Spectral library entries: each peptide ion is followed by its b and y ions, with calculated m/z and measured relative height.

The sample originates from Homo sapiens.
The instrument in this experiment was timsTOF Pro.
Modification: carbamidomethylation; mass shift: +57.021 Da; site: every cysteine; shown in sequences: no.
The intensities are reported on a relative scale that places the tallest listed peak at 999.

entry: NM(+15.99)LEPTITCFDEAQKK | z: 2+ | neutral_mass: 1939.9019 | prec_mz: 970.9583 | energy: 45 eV
#Product m/z | Rel. Int. | Ion
262.086 | 999 | b2
375.170 | 544 | b3
474.303 | 524 | y4
504.212 | 682 | b4
603.346 | 267 | y5
702.313 | 336 | b6
1126.520 | 287 | y9
1437.704 | 445 | y12
1566.747 | 119 | y13

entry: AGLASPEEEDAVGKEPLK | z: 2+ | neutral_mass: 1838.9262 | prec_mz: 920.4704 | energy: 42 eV
#Product m/z | Rel. Int. | Ion
357.250 | 444 | y3
400.219 | 999 | b5
614.387 | 278 | y5
671.409 | 166 | y6
755.357 | 541 | b8
1070.464 | 333 | b11
1214.626 | 83 | y11

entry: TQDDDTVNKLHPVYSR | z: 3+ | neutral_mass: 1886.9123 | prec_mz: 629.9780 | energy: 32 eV
#Product m/z | Rel. Int. | Ion
230.114 | 378 | b2
311.171 | 364 | y5++
345.140 | 153 | b3
379.701 | 342 | y6++
436.243 | 306 | y7++
500.290 | 252 | y8++
524.283 | 261 | y4
575.194 | 351 | b5
606.846 | 342 | y10++
621.336 | 999 | y5
657.370 | 387 | y11++
714.883 | 239 | y12++
758.394 | 338 | y6
772.397 | 234 | y13++
829.910 | 315 | y14++
871.478 | 310 | y7
1113.616 | 50 | y9

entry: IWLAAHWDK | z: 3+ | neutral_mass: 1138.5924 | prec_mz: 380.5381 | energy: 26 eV
#Product m/z | Rel. Int. | Ion
262.140 | 526 | y2
293.143 | 427 | y4++
300.171 | 140 | b2
328.661 | 298 | y5++
448.219 | 999 | y3
585.278 | 251 | y4
656.315 | 929 | y5
727.352 | 275 | y6
840.436 | 356 | y7

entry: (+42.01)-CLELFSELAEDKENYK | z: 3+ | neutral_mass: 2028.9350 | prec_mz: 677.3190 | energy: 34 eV
#Product m/z | Rel. Int. | Ion
316.133 | 494 | b2
341.182 | 432 | y5++
398.695 | 471 | y6++
424.219 | 707 | y3
445.175 | 999 | b3
498.735 | 331 | y8++
553.262 | 202 | y4
555.277 | 393 | y9++
558.259 | 741 | b4
619.799 | 348 | y10++
663.315 | 645 | y11++
681.357 | 135 | y5
705.328 | 466 | b5
736.849 | 645 | y12++
792.360 | 146 | b6
793.391 | 275 | y13++
796.384 | 275 | y6
857.912 | 359 | y14++
914.454 | 225 | y15++
921.402 | 264 | b7
925.426 | 253 | y7
996.463 | 449 | y8
1109.547 | 163 | y9
1238.590 | 230 | y10
1325.622 | 185 | y11

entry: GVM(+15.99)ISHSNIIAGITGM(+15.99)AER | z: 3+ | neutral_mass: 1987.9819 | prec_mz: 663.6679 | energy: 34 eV
#Product m/z | Rel. Int. | Ion
304.133 | 710 | b3
461.227 | 457 | y9++
478.237 | 698 | b9++
522.234 | 554 | y4
579.255 | 806 | y5
680.303 | 770 | y6
842.383 | 614 | b8
850.409 | 915 | y8
921.446 | 457 | y9
955.467 | 999 | b9

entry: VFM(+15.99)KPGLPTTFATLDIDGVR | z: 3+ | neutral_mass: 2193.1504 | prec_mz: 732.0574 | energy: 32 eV
#Product m/z | Rel. Int. | Ion
494.270 | 999 | b9++
544.794 | 852 | b10++
618.328 | 526 | b11++
674.347 | 431 | y6
676.349 | 389 | b6
703.370 | 631 | y13++
787.431 | 210 | y7
789.433 | 452 | b7
818.426 | 599 | b15++
888.479 | 757 | y8
959.516 | 105 | y9
987.533 | 421 | b9
1106.584 | 105 | y10

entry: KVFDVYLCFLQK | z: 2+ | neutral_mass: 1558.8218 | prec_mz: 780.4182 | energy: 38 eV
#Product m/z | Rel. Int. | Ion
275.171 | 326 | y2
375.239 | 717 | b3
388.255 | 532 | y3
490.266 | 999 | b4
535.324 | 597 | y4
589.334 | 771 | b5
695.354 | 500 | y5
752.398 | 662 | b6
808.439 | 684 | y6
865.482 | 130 | b7
971.502 | 348 | y7
1025.512 | 640 | b8
1070.570 | 261 | y8
1172.581 | 228 | b9
1185.597 | 119 | y9
1285.665 | 662 | b10
1332.666 | 282 | y10
1431.734 | 500 | y11

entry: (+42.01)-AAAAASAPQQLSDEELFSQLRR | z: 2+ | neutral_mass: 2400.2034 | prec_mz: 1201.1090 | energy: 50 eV
#Product m/z | Rel. Int. | Ion
256.129 | 400 | b3
327.166 | 676 | b4
398.203 | 538 | b5
806.463 | 999 | y6
1109.559 | 169 | b12
1177.632 | 722 | y9

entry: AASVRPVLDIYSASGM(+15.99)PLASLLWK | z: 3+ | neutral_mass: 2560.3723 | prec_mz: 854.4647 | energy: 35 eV
#Product m/z | Rel. Int. | Ion
333.192 | 564 | y2
446.276 | 247 | y3
464.287 | 228 | y8++
485.283 | 495 | b5
511.803 | 504 | b10++
537.804 | 999 | y9++
593.335 | 623 | b11++
609.831 | 732 | y11++
636.851 | 702 | b12++
646.392 | 761 | y5
688.866 | 742 | y13++
715.886 | 415 | b14++
717.429 | 99 | y6
770.397 | 247 | y14++
794.488 | 287 | b8
817.914 | 692 | b16++
826.939 | 99 | y15++
830.513 | 297 | y7
884.453 | 218 | y16++
909.515 | 554 | b9
927.566 | 712 | y8
1002.017 | 297 | b20++
1022.599 | 99 | b10
1074.602 | 218 | y9
1131.623 | 109 | y10
1185.663 | 257 | b11
1218.655 | 594 | y11
1539.788 | 396 | y14

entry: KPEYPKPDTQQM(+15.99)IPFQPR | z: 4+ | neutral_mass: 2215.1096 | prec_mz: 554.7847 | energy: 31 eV
#Product m/z | Rel. Int. | Ion
226.155 | 344 | b2
272.172 | 851 | y2
355.198 | 263 | b3
372.208 | 641 | b6++
400.230 | 182 | y3
478.248 | 472 | b8++
518.261 | 74 | b4
528.772 | 716 | b9++
547.299 | 405 | y4
592.801 | 446 | b10++
615.314 | 364 | b5
644.352 | 999 | y5
656.830 | 756 | b11++
730.348 | 338 | b12++
743.409 | 155 | b6
757.436 | 648 | y6
904.471 | 101 | y7
955.488 | 74 | b8
1044.515 | 182 | y17++

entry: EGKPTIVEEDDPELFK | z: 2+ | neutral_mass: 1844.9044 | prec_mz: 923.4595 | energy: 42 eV
#Product m/z | Rel. Int. | Ion
294.181 | 771 | y2
315.166 | 289 | b3
407.265 | 219 | y3
513.267 | 570 | b5
536.308 | 386 | y4
626.351 | 605 | b6
633.361 | 999 | y5
725.419 | 482 | b7
748.388 | 219 | y6
854.462 | 245 | b8
863.415 | 473 | y7
983.504 | 421 | b9
992.457 | 333 | y8
1098.531 | 254 | b10
1121.500 | 88 | y9
1213.558 | 210 | b11
1220.568 | 535 | y10
1333.652 | 482 | y11
1434.700 | 96 | y12
1531.753 | 175 | y13
1552.738 | 202 | b14

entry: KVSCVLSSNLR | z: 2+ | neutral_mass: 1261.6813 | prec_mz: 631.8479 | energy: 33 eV
#Product m/z | Rel. Int. | Ion
288.203 | 339 | y2
315.203 | 434 | b3
489.278 | 52 | y4
574.302 | 217 | b5
576.310 | 236 | y5
687.386 | 471 | b6
689.394 | 999 | y6
774.418 | 165 | b7
788.462 | 424 | y7
861.450 | 236 | b8
948.493 | 302 | y8
1035.525 | 622 | y9
1088.577 | 47 | b10
1134.594 | 335 | y10